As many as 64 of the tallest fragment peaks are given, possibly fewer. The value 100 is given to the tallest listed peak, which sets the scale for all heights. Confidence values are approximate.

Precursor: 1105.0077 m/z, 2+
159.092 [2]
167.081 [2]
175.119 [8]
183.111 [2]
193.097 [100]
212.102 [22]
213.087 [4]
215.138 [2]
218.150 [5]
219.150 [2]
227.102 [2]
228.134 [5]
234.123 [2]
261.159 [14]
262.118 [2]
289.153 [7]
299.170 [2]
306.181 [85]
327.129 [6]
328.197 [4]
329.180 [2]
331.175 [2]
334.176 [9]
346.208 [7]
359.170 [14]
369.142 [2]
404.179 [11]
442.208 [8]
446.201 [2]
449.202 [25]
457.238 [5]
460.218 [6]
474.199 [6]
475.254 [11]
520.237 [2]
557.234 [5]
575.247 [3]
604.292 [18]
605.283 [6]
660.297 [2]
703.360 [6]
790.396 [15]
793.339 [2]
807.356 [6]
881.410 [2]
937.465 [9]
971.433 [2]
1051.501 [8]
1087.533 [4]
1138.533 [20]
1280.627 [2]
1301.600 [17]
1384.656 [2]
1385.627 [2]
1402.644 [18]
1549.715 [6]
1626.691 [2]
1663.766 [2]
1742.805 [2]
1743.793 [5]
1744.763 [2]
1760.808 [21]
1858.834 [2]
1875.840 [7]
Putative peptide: (+57.02)-YIDPNFTYSNFSVEEQAK (leaning)
Neutral mass: 2208.001 Da
Fragment ions: 218.150 is y2 | 346.208 is y3 | 475.254 is y4 | 604.292 is y5 | 703.360 is y6 | 790.396 is y7 | 937.465 is y8 | 1051.501 is y9 | 1138.533 is y10 | 1301.600 is y11 | 1402.644 is y12 | 1549.715 is y13 | 1663.766 is y14 | 1760.808 is y15 | 1875.840 is y16 | 334.176 is b2 | 449.202 is b3 | 660.297 is b5 | 328.197 is y3-H2O | 329.180 is y3-NH3 | 457.238 is y4-H2O | 1385.627 is y12-NH3 | 1742.805 is y15-H2O | 1743.793 is y15-NH3 | 193.097 is a1 | 306.181 is a2 | 212.102 is int(PN) | 213.087 is int(DP) | 234.123 is int(NF-CO) | 262.118 is int(NF) | 327.129 is int(DPN) | 359.170 is int(PNF) | 460.218 is int(PNFT) | 474.199 is int(DPNF)

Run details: Source organism: Phaeodactylum tricornutum. Experimental condition: material: cells. Proteolytic enzyme: trypsin. Analysis was carried out on Q Exactive Plus.